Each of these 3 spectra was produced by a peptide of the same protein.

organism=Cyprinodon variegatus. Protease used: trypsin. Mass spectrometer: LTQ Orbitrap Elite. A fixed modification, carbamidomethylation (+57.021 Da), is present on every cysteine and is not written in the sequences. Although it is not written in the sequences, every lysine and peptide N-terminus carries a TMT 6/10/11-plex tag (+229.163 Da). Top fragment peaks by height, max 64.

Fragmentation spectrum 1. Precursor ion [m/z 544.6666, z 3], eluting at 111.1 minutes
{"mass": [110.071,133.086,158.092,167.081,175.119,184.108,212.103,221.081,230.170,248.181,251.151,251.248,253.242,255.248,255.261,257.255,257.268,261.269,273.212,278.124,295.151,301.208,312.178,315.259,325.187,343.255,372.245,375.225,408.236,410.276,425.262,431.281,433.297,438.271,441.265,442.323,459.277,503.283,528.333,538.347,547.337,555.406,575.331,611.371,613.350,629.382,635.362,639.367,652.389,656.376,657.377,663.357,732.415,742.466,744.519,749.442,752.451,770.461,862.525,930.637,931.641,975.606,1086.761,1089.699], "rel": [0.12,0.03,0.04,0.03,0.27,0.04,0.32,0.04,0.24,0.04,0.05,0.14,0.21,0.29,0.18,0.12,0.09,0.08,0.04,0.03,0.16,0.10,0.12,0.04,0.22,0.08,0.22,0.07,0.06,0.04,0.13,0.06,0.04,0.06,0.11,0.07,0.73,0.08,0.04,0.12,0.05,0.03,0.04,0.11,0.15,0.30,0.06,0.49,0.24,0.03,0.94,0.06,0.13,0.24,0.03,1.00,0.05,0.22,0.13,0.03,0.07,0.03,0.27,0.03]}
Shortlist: {"AASPTILPNILHR": "very strong, 99%"}
Annotated peaks:
ion	m/z
y1	175.119
y2	312.178
y3	425.262
y4	538.347
y5	652.389
y6	749.442
y6++	375.225
y7	862.525
y8	975.606
b1	301.208
b2	372.245
b3	459.277
b5	657.377
b6	770.461
y1-NH3	158.092
y2-NH3	295.151
y3-NH3	408.236
y5-NH3	635.362
y6-NH3	732.415
b3-H2O	441.265
b5-H2O	639.367
b6-H2O	752.451
a1	273.212
a3	431.281
a5	629.382
a6	742.466
internal PN-CO	184.108
internal PN	212.103
internal LH	251.151
internal LPN	325.187
internal ILPN	438.271
internal PNILH	575.331
immonium H	110.071
tag ion	230.170

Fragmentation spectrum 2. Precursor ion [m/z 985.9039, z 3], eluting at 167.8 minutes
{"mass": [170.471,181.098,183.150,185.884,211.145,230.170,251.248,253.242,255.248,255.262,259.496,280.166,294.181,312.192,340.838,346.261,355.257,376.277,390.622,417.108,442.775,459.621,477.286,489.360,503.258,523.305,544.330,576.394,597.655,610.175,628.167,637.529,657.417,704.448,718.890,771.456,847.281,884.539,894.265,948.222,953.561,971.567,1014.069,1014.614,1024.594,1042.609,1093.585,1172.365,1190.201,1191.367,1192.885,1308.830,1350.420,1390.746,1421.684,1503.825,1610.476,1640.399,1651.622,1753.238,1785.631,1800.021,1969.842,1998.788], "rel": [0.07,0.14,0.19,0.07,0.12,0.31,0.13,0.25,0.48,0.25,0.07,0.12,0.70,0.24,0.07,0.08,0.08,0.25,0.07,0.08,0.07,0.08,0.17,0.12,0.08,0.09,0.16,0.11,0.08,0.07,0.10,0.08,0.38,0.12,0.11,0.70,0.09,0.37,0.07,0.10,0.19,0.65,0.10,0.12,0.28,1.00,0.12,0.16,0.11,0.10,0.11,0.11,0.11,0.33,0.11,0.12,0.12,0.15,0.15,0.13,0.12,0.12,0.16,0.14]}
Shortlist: {"VQSLNLSAPLTVLPTVTCQQSIK": "very strong, 99%"}
Annotated peaks:
ion	m/z
y1	376.277
y2	489.360
y3	576.394
y4	704.448
y7	1093.585
y10	1390.746
y11	1503.825
b3	544.330
b4	657.417
b5	771.456
b6	884.539
b7	971.567
b8	1042.609
y14-NH3	1800.021
b7-H2O	953.561
b8-H2O	1024.594
a8	1014.614
internal PL-CO	183.150
internal PL	211.145
internal PLT-H2O	294.181
internal PLT	312.192
tag ion	230.170

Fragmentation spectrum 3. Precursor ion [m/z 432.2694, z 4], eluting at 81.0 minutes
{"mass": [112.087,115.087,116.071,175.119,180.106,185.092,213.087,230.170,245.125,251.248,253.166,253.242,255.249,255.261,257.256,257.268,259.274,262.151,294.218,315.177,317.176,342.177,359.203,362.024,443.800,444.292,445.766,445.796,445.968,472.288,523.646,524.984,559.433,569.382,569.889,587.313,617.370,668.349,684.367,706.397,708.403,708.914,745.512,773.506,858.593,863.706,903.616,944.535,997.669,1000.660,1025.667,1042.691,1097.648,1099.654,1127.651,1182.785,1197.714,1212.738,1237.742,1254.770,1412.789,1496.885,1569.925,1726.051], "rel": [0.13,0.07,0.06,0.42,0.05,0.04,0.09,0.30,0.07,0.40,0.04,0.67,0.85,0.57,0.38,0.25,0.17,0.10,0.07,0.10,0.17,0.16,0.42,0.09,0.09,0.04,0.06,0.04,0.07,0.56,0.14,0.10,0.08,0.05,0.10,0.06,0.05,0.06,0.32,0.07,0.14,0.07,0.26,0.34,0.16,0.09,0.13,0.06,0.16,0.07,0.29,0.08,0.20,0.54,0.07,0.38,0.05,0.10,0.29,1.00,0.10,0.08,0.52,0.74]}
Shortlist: {"KWIRPDLPSR": "very strong, 99%"}
Annotated peaks:
ion	m/z
y1	175.119
y2	262.151
y3	359.203
y3++	180.106
y4	472.288
y5	587.313
y6	684.367
b1++	294.218
b2	773.506
b3++	443.800
b4	1042.691
b6	1254.770
y2-NH3	245.125
y3-NH3	342.177
b4-NH3	1025.667
b6-NH3	1237.742
a1	559.433
a2	745.512
a3	858.593
p	1726.051
immonium R-NH3	112.087
tag ion	230.170

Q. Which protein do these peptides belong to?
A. Cystathionine beta-synthase (A0A3Q2D3F5).

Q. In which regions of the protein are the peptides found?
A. KWIRPDLPSR (66-75), AASPTILPNILHR (95-107), VQSLNLSAPLTVLPTVTCQQSIK (438-460).

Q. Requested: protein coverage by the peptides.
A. Coverage by residue: 46 of 584 (8%).